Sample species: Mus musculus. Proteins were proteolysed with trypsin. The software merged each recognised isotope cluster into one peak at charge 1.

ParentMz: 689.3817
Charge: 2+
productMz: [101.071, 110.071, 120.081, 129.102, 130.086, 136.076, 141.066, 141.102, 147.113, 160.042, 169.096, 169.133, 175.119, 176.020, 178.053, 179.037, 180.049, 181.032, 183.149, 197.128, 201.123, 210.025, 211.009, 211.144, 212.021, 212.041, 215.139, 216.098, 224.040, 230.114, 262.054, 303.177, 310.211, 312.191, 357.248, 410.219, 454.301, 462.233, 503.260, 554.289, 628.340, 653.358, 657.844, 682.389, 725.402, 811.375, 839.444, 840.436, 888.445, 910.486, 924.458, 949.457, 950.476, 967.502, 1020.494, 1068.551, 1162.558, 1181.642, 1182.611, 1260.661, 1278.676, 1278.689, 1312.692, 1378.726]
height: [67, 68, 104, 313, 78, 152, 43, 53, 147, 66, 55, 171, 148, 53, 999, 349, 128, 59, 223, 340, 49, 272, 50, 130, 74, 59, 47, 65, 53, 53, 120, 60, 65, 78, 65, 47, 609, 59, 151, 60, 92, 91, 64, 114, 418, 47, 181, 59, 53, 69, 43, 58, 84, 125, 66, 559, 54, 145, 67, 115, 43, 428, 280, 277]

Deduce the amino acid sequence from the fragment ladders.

Taking the precursor at m/z 689.3817 with its charge of 2+, we get a neutral mass of 1376.749 Da.

y series (read from the C-terminus; start 19.018, water plus a proton):
y1 147.113: +128.095 = K
y3 357.248: +210.135 = perhaps L/I + P (order unknown)
y4 454.301: +97.053 = P
y? 628.340: +174.039 = a stretch of undetermined residues
y? 725.402: +97.062 = P
y? 839.444: +114.042 = N
y? 967.502: +128.058 = Q
y? 1068.551: +101.049 = T
y? 1181.642: +113.091 = L/I
y? 1278.689: +97.047 = P
From the last y ion to the intact peptide (MH+): 99.07 = V

Start at 1.007 (a proton) and follow the b series from the N-terminus:
b2 197.128: +196.121 = perhaps P + V (order unknown)
b3 310.211: +113.083 = L/I
b? 653.358: +343.147 = a stretch of undetermined residues
b? 924.458: +271.100 = a stretch of undetermined residues

The steps fix VPLTQNP[174.039 Da]P[210.135 Da]K, where a mass stands for residues that they leave open. L is written for L/I.

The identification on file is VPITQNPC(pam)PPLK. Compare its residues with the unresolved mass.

The gap of 174.039 is C(pam), calculated 174.046.
The gap of 210.135 is PL, calculated 210.137.
The peptide's calculated mass is 1376.749 Da.

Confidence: 0.90
Matched peaks:
454.30,y4
1068.55,y9
1278.69,y11
725.40,y6
197.13,b2
129.10,y1-18
183.15,internal-PI-28
839.44,y7
169.13,a2
147.11,y1
1181.64,y10
211.14,internal-PI
967.50,y8
1260.66,y11-18
628.34,y5
653.36,b6
950.48,y8-17
130.09,y1-17
312.19,internal-PIT
101.07,Imm-Q
310.21,b3
357.25,y3
554.29,internal-PITQN
230.11,internal-TQ
215.14,internal-IT
924.46,b8